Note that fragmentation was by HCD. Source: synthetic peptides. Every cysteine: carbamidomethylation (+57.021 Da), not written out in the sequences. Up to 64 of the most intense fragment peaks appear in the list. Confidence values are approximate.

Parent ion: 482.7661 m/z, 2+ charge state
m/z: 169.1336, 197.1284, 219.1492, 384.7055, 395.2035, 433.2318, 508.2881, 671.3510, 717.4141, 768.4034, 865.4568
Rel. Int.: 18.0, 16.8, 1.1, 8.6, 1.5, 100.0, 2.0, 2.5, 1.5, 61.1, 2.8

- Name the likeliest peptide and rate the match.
  - VPPYLGYR (0.99)

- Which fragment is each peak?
  433.2318  y7^2+
768.4034  y6
169.1336  a2
197.1284  b2
384.7055  y6^2+
865.4568  y7
671.3510  y5
508.2881  y4
395.2035  y3

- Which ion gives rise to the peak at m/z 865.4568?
  Ion: y7. m/z: 865.4568. Corresponds to the last 7 residues (PPYLGYR), charge 1+.

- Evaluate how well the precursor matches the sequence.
  From the calculated m/z, 482.7662, an error of -0.2 ppm follows.

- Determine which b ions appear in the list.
  b2.

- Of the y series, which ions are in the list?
  y3, y4, y5, y6 and y7.